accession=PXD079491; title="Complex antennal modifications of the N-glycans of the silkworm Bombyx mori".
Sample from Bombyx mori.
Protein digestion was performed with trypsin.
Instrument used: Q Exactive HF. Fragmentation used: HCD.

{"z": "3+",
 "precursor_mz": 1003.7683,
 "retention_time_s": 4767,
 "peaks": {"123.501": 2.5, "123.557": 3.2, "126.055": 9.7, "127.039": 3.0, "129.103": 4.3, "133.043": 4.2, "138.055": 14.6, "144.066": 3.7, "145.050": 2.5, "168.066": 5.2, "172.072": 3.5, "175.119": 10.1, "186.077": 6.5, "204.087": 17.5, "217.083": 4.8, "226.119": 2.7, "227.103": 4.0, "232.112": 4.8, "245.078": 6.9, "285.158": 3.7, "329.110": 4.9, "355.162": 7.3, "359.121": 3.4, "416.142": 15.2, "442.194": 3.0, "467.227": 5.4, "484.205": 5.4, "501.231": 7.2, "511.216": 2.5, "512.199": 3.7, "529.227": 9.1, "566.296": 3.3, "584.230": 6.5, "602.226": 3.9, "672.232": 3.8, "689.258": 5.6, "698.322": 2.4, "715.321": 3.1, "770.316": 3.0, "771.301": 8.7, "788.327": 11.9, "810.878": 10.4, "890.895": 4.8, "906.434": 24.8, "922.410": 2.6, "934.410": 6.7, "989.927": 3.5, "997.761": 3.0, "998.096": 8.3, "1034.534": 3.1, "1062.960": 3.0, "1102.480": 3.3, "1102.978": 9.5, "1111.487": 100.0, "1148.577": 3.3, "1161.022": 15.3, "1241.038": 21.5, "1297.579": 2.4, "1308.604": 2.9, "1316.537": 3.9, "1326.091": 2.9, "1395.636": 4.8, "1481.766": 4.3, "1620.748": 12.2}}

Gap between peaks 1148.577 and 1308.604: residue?
Peak-to-peak difference 160.027; matches cysteine (C) with carbamidomethylation, residue mass 160.031.

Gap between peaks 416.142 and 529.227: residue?
A residue mass of 113.084, that of leucine or isoleucine (L/I), matches the observed gap of 113.085.

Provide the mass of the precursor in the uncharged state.
3008.283 Da; that is (m/z − 1.00728) times 3.

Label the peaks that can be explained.
175.119 is y1 | 467.227 is y3 | 566.296 is y4 | 906.434 is y7 | 1034.534 is y8 | 1148.577 is y9 | 1308.604 is y10 | 1395.636 is y11 | 698.322 is y11^2 | 1620.748 is y13 | 810.878 is y13^2 | 890.895 is y14^2 | 934.410 is y15^2 | 1062.960 is y17^2 | 1111.487 is y18^2 | 1161.022 is y19^2 | 1241.038 is y20^2 | 1297.579 is y21^2 | 1326.091 is y22^2 | 922.410 is y23^3 | 245.078 is b2 | 359.121 is b3 | 416.142 is b4 | 529.227 is b5 | 689.258 is b6 | 788.327 is b7 | 989.927 is y16-NH3^2 | 1102.480 is y18-H2O^2 | 1102.978 is y18-NH3^2 | 511.216 is b5-H2O | 512.199 is b5-NH3 | 672.232 is b6-NH3 | 770.316 is b7-H2O | 771.301 is b7-NH3 | 217.083 is a2 | 501.231 is a5 | 997.761 is precursor-H2O^3 | 998.096 is precursor-NH3^3 | 172.072 is internal-NG | 226.119 is internal-PQ | 227.103 is internal-PE | 285.158 is internal-NGL | 355.162 is internal-PEQ | 442.194 is internal-PEQS | 602.226 is internal-PEQSC[Carbamidomethyl] | 715.321 is internal-PQSC[Carbamidomethyl]NK | 133.043 is imm. C(cam)

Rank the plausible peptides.
DENGLC[Carbamidomethyl]VPEQSC[Carbamidomethyl]PQSC[Carbamidomethyl]NKPNEVYER - 99%